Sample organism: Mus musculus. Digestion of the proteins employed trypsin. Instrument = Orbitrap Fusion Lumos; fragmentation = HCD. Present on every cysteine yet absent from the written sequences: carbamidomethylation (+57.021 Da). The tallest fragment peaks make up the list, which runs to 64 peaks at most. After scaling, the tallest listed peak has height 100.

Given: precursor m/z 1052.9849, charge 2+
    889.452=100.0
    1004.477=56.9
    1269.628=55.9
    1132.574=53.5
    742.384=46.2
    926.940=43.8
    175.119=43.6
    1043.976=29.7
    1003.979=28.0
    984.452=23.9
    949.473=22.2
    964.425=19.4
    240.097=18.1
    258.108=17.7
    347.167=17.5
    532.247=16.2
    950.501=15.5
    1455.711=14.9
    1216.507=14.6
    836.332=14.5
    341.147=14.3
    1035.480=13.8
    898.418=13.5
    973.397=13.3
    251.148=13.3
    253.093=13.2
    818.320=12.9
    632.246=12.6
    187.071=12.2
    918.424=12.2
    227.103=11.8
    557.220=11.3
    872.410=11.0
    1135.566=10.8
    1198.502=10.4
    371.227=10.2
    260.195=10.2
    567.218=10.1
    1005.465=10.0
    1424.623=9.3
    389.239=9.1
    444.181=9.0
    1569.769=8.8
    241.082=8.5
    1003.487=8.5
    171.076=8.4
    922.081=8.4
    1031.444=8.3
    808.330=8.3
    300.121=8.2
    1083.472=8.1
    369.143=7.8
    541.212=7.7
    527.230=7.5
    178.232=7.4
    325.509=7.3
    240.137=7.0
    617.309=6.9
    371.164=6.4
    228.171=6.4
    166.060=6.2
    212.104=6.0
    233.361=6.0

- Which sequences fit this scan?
  1. HN[+0.9840]GPENWHKDFPIANGDR - 0.99

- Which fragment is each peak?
  y1	175.119
internal PE	227.103
b2	253.093
internal PEN	341.147
y3	347.167
y4-17	444.181
y5	532.247
b6-18	632.246
y7	742.384
b7-18	818.320
b7	836.332
y8	889.452
y16-17^2	918.424
y16^2	926.940
b8	973.397
y17^2	984.452
y9	1004.477
p-18^2	1043.976
b9-18	1083.472
y10	1132.574
b10-18	1198.502
b10	1216.507
y11	1269.628
y12	1455.711

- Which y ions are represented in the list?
  y1, y3, y5, y7, y8, y9, y10, y11, y12, y16 and y17.